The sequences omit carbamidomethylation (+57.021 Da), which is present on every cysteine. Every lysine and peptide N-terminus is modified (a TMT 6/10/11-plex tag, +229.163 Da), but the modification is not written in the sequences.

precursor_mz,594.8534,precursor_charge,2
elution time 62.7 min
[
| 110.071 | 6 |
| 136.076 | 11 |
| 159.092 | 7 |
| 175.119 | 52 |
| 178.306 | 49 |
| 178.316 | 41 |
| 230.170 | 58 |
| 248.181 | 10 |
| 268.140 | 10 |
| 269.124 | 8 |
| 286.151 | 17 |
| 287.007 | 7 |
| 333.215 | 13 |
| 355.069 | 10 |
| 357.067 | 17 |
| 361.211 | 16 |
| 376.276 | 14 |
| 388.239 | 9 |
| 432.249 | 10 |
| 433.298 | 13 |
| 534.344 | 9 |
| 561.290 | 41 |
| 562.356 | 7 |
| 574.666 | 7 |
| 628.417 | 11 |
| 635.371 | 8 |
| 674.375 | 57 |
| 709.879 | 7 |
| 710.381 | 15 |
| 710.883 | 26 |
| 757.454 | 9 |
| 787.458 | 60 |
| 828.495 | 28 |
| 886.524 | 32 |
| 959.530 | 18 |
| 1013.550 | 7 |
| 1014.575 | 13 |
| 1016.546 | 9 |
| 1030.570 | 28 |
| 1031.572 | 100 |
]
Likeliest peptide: MAEILVQR 99%
Mods: only the fixed ones; Formula: C49[13C]4H94N13[15N]O14S; Calculated monoisotopic mass: 1187.6899 Da; Precursor error: +2.0 ppm; Intensity explained: 48%; Bonds covered: 7 of 7; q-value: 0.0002; Order taken from the database: none
Labelled peaks:
175.119: y(1)
628.417: y(5)
757.454: y(6)
828.495: y(7)
361.211: b(1)
432.249: b(2)
561.290: b(3)
674.375: b(4)
787.458: b(5)
886.524: b(6)
1014.575: b(7)
286.151: y(2)-NH3
333.215: a(1)
230.170: intact tag

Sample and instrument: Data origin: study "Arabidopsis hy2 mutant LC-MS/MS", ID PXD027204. Source organism: Arabidopsis thaliana. Sample conditions: strain: Col-4; material: seedlings; genotype: wild type; medium: half-strength Murashige and Skoog, 1% sucrose, agar; fraction: 5. Enzymatic digestion was performed using trypsin. The measurements used Orbitrap Fusion Lumos as the mass spectrometer and HCD for fragmentation.